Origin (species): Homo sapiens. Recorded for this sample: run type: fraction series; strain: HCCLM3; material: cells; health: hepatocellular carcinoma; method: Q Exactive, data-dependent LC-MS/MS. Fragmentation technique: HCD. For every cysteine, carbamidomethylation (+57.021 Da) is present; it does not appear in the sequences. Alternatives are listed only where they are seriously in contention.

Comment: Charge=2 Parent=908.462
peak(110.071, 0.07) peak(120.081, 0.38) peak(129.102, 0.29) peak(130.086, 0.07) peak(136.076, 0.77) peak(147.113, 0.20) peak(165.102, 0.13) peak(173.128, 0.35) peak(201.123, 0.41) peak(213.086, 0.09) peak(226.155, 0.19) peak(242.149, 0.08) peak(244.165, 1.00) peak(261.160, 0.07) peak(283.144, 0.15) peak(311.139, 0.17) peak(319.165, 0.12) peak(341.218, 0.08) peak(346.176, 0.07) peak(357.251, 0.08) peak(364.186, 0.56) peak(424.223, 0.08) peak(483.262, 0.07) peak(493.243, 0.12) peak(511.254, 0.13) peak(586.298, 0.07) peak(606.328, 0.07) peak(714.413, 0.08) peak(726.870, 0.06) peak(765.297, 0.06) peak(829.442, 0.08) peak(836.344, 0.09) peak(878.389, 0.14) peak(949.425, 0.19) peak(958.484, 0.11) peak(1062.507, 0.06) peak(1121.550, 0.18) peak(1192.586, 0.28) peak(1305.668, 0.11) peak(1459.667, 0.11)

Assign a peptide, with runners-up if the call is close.
- SLYFLAYEDKNDIPK 99%

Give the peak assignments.
- 120.081: Imm-F
- 129.102: y1-H2O
- 130.086: y1-NH3
- 136.076: Imm-Y
- 147.113: y1
- 173.128: a2
- 201.123: b2
- 226.155: y2-H2O
- 244.165: y2
- 261.160: internal FL
- 283.144: internal YF-CO
- 311.139: internal YF
- 346.176: b3-H2O
- 357.251: y3
- 364.186: b3
- 424.223: internal LYF
- 483.262: a4
- 493.243: b4-H2O
- 511.254: b4
- 606.328: b5-H2O
- 714.413: y6
- 726.870: y12^2
- 829.442: y7
- 958.484: y8
- 1121.550: y9
- 1192.586: y10
- 1305.668: y11
- 1459.667: b12

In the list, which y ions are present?
y1, y2, y3, y6, y7, y8, y9, y10, y11 and y12.